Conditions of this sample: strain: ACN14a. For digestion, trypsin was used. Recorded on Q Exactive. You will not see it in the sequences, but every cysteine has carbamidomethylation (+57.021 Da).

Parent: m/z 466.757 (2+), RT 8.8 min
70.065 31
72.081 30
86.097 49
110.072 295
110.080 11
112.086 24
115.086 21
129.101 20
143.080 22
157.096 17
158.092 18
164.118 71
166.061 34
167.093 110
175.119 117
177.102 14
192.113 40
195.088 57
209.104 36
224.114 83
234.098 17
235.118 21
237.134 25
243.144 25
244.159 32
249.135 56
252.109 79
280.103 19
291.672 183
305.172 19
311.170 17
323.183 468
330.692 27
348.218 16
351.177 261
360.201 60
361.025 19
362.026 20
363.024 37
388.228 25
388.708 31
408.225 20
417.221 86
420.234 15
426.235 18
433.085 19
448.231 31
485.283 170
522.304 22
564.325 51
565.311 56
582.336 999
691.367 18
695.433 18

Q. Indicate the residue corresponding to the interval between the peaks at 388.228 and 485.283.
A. The difference is 97.055, which corresponds to proline (P), residue mass 97.053.

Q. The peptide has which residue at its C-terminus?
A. R = arginine.

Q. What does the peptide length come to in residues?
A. It contains 10 residues.

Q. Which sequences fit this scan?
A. VGGHPPGGVR
Estimated probability: 0.99

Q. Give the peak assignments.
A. immonium P = 70.07; immonium V = 72.08; immonium H = 110.07; immonium R-NH3 = 112.09; a2 = 129.10; b2 = 157.10; y1-NH3 = 158.09; internal GH-CO = 167.09; y1 = 175.12; internal GH = 195.09; internal HP = 235.12; y5^2 = 243.14; internal GGH = 252.11; y6^2 = 291.67; internal PGGV = 311.17; a4 = 323.18; b4 = 351.18; y7^2 = 360.20; y4 = 388.23; y8^2 = 388.71; internal PPGGV = 408.23; y9^2 = 417.22; a5 = 420.23; b5 = 448.23; y5 = 485.28; y6-NH3 = 565.31; y6 = 582.34

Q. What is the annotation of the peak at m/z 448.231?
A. m/z 448.231: b5, the first 5 residues (VGGHP), charge 1+.

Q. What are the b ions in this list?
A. b2, b4 and b5.

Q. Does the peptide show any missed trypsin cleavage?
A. It has none.